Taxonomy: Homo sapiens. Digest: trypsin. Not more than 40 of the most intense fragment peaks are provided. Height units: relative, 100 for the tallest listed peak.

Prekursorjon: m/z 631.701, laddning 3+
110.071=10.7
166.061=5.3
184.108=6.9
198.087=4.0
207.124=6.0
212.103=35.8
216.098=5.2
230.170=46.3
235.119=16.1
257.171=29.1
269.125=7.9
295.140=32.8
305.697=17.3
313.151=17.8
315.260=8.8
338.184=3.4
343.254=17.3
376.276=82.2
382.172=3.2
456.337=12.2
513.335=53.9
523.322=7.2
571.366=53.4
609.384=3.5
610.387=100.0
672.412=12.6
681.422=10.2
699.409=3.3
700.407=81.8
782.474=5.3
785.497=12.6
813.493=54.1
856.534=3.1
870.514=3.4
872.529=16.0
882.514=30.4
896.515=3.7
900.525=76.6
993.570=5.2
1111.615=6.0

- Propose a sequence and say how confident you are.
  [TMT6plex]-LLDELSPNTAPHK[TMT6plex] - 99%

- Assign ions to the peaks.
  376.276 y1, 513.335 y2, 257.171 y2++, 610.387 y3, 305.697 y3++, 681.422 y4, 782.474 y5, 896.515 y6, 993.570 y7, 343.254 b1, 456.337 b2, 571.366 b3, 700.407 b4, 813.493 b5, 900.525 b6, 1111.615 b8, 882.514 b6-H2O, 315.260 a1, 672.412 a4, 785.497 a5, 872.529 a6, 184.108 int PN-CO, 198.087 int NT-H2O, 207.124 int PH-CO, 212.103 int PN, 216.098 int NT, 235.119 int PH, 295.140 int PNT-H2O, 313.151 int PNT, 110.071 Imm-H, 230.170 cleaved tag

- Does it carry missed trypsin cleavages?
  None.

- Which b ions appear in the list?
  b1, b2, b3, b4, b5, b6 and b8.

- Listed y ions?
  y1, y2, y3, y4, y5, y6 and y7.